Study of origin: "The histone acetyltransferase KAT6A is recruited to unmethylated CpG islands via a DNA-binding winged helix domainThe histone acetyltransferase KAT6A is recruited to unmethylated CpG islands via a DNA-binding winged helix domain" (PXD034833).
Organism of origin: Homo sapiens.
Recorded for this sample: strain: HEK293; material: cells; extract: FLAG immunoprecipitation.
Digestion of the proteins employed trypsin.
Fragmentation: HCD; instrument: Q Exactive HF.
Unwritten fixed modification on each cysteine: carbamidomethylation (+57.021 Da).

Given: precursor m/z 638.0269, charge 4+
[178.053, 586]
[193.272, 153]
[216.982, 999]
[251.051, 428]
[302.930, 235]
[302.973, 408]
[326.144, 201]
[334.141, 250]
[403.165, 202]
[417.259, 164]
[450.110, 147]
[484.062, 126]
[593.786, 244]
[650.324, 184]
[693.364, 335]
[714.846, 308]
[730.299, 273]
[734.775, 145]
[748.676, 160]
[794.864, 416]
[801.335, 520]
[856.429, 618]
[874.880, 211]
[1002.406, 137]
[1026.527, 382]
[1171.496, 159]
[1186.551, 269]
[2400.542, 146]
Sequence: TSHSSTEACCELCGLYFENRK, probability 99%
Mods: only the fixed ones; Formula: C104H161N31O38S3; Precursor mass error: +0.2 ppm; Bond coverage: 12 of 20; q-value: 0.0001; Protein match: Protein Wiz (WIZ, O95785); Position in protein: 1390-1410; Species: Homo sapiens; Precursor neutral mass: 2548.078 Da; Order not shown by the fragments: T1-H3, S4-E7, G14-L15, N19-K21
Fragment annotation:
[178.053, 586] ?
[193.272, 153] ?
[216.982, 999] ?
[251.051, 428] ?
[302.930, 235] ?
[302.973, 408] ?
[326.144, 201] b3
[334.141, 250] ?
[403.165, 202] int. CEL
[417.259, 164] y3
[450.110, 147] int. CCE
[484.062, 126] ?
[593.786, 244] y9^2
[650.324, 184] y10^2
[693.364, 335] y5
[714.846, 308] y11^2
[730.299, 273] b7
[734.775, 145] ?
[748.676, 160] ?
[794.864, 416] y12^2
[801.335, 520] b8
[856.429, 618] y6
[874.880, 211] y13^2
[1002.406, 137] b17^2
[1026.527, 382] y8
[1171.496, 159] ?
[1186.551, 269] y9
[2400.542, 146] ?